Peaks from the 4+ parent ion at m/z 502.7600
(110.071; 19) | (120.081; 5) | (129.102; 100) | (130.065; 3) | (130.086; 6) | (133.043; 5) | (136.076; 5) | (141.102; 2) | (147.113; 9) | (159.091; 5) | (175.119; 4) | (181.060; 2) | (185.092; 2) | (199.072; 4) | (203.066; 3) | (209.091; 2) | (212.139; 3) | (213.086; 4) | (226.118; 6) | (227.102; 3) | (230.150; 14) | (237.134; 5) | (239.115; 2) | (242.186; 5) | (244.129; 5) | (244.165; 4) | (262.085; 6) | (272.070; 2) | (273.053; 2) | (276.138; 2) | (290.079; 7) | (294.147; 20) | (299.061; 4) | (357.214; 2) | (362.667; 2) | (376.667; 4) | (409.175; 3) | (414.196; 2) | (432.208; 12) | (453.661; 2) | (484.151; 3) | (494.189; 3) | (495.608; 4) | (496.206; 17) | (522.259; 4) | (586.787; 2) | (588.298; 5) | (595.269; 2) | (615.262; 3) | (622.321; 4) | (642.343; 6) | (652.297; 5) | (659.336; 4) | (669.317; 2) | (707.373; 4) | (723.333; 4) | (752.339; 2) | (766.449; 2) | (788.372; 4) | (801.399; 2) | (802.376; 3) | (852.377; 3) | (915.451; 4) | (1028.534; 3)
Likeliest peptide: LKDKWDELKEAGVSDM(+15.99)K
Estimated probability: 0.90
Next best: none found
PTMs: oxidation on M16; Chemical formula: C87H142N22O30S; Precursor error: +6.3 ppm; Share of listed intensity explained: 63%
Explained peaks: 147.113 y1; 294.147 y2; 409.175 y3; 496.206 y4; 595.269 y5; 652.297 y6; 723.333 y7; 852.377 y8; 669.317 y12^2; 242.186 b2; 357.214 b3; 915.451 b7; 1028.534 b8; 707.373 b12^2; 129.102 y1-H2O; 130.086 y1-NH3; 230.150 y2-CH4SO; 276.138 y2-H2O; 432.208 y4-CH4SO; 588.298 y6-CH4SO; 659.336 y7-CH4SO; 788.372 y8-CH4SO; 226.118 int GVS-H2O; 244.129 int GVS; 159.091 immonium W

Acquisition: Sample source (organism): Homo sapiens. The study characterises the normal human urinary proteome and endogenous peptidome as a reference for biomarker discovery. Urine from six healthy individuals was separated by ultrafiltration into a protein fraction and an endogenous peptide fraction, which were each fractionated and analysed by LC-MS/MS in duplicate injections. Conditions of this sample: material: urine; clinical group: healthy; extract: protein fraction (ultrafiltration retentate, digested); fraction: fraction 7-9; method: LC-MS/MS, Q Exactive. The spectra were recorded with HCD fragmentation.